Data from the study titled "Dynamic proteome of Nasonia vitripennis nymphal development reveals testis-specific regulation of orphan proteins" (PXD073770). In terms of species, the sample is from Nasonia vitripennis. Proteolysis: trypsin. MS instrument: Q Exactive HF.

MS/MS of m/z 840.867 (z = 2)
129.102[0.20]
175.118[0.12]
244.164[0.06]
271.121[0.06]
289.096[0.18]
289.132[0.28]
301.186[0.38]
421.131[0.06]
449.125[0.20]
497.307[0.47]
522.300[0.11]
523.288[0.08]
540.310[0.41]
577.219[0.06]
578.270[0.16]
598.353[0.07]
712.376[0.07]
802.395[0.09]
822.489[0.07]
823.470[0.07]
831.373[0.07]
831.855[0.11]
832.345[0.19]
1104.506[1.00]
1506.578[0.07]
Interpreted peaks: 1104.506 [y10] | 289.132 [C[+57.0215]K internal] | 449.125 [b3] | 832.345 [precursor-NH3^2] | 289.096 [b2] | 578.270 [y4] | 175.118 [y1] | 831.855 [precursor-H2O^2] | 421.131 [a3] | 577.219 [b4]
Peptide call: C[+57.0215]QC[+57.0215]KPGVTGDKC[+57.0215]DR [0.90]
Neutral mass: 1679.719 Da